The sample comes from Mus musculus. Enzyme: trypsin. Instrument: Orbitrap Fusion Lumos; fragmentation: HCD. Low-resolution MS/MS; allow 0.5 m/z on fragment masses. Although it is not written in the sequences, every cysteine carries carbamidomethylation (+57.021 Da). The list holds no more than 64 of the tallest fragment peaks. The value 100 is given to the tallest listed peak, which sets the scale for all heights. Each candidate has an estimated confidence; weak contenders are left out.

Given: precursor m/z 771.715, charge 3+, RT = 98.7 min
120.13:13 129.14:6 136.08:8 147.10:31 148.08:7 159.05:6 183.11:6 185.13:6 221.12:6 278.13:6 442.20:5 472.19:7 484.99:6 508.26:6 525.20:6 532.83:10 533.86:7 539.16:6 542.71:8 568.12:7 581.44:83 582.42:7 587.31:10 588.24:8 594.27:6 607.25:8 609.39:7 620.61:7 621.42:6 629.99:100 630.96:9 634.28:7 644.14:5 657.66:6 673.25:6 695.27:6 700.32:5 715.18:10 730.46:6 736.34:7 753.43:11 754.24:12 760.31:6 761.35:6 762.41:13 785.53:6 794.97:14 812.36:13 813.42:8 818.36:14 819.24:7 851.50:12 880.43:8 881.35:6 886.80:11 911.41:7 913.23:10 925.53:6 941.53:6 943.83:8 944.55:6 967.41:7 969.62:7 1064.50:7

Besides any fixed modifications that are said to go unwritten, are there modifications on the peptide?
None.

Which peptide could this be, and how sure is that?
YGGPPPGWVGSPPPSGSEVYIGR (99%)

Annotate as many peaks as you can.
[(629.99, "y12 2+"), (581.44, "y11 2+"), (812.36, "b8"), (532.83, "y10 2+"), (136.08, "imm Y"), (607.25, "y5"), (880.43, "y8"), (813.42, "b8 13C"), (472.19, "b5"), (1064.50, "y10"), (736.34, "y6"), (911.41, "b9"), (967.41, "y9"), (278.13, "b3"), (508.26, "y4"), (159.05, "imm W"), (221.12, "b2"), (881.35, "y8 13C")]